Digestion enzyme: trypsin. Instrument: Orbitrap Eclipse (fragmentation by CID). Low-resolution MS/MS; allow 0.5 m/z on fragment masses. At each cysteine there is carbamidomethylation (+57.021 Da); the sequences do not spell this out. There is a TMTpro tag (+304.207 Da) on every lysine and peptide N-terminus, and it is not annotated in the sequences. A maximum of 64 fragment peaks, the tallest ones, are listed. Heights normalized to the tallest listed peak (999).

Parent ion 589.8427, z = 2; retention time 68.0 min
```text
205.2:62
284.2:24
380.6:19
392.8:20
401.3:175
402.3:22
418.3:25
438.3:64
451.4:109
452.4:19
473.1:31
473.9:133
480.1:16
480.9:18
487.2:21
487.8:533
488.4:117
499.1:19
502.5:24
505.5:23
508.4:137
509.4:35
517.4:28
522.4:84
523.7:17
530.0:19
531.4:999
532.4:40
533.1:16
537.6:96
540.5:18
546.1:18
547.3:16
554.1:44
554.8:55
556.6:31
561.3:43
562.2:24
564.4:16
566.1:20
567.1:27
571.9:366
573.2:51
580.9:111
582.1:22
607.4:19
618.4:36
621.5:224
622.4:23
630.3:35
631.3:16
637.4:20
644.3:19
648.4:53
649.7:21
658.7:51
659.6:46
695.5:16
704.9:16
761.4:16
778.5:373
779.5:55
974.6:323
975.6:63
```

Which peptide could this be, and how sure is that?
IISCPVSV
ID confidence: secure, 98%

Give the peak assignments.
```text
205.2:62 y2
284.2:24 ?
380.6:19 ?
392.8:20 ?
401.3:175 y4
402.3:22 y4 13C
418.3:25 b1
438.3:64 ?
451.4:109 ?
452.4:19 ?
473.1:31 ?
473.9:133 ?
480.1:16 ?
480.9:18 ?
487.2:21 ?
487.8:533 ?
488.4:117 ?
499.1:19 ?
502.5:24 ?
505.5:23 ?
508.4:137 ?
509.4:35 ?
517.4:28 ?
522.4:84 ?
523.7:17 ?
530.0:19 ?
531.4:999 b2
532.4:40 b2 13C
533.1:16 ?
537.6:96 ?
540.5:18 ?
546.1:18 ?
547.3:16 ?
554.1:44 ?
554.8:55 ?
556.6:31 ?
561.3:43 y5
562.2:24 ?
564.4:16 ?
566.1:20 ?
567.1:27 ?
571.9:366 ?
573.2:51 ?
580.9:111 precursor-H2O^2+
582.1:22 ?
607.4:19 ?
618.4:36 b3
621.5:224 ?
622.4:23 ?
630.3:35 y6-H2O
631.3:16 y6-H2O 13C
637.4:20 ?
644.3:19 ?
648.4:53 y6
649.7:21 ?
658.7:51 ?
659.6:46 ?
695.5:16 ?
704.9:16 ?
761.4:16 ?
778.5:373 b4
779.5:55 b4 13C
974.6:323 b6
975.6:63 b6 13C
```

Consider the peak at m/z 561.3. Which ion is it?
Peak at m/z 561.3, assigned y5: the last 5 residues (CPVSV), charge 1+.

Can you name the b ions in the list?
b1, b2, b3, b4 and b6.

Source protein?
Sodium/potassium/calcium exchanger 1 (SLC24A1, O60721), residues 1092 to 1099.

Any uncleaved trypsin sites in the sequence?
Missed sites: 0.